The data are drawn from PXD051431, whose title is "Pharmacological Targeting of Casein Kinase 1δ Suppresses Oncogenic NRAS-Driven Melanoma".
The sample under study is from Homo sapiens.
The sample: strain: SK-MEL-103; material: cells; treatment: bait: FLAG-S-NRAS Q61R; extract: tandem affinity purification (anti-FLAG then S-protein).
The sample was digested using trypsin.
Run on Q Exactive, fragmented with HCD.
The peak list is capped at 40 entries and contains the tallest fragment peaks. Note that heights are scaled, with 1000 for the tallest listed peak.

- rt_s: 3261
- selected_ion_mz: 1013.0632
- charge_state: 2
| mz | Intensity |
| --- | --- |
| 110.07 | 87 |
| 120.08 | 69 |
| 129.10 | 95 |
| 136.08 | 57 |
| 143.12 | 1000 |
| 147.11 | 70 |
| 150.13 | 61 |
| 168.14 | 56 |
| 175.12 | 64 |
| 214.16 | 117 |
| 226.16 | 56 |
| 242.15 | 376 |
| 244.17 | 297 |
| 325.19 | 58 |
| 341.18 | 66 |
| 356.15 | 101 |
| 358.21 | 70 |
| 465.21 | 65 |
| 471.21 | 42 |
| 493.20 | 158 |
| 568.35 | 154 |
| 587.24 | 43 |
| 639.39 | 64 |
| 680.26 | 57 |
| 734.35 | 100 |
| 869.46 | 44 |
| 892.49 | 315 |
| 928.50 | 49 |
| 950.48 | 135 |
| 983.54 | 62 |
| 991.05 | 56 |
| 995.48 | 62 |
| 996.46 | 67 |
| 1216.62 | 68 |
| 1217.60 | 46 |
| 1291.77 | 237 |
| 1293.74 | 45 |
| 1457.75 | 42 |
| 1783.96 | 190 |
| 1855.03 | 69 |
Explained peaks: {"147.11": "y1 +K", "244.17": "y2 +P", "358.21": "y3 +N", "568.35": "y5 +PL", "639.39": "y6 +A", "869.46": "y8 +TE", "325.19": "b3 +[Carbamidomethyl]-VAP", "1457.75": "b13", "226.16": "y2-H2O", "341.18": "y3-NH3", "129.10": "a1", "356.15": "internal PEE", "493.20": "internal PEEH", "110.07": "immonium H"}
Candidate: [Carbamidomethyl]-VAPEEHPILLTEAPLNPK
Confidence: 0.35
Observed mass: 2024.112 Da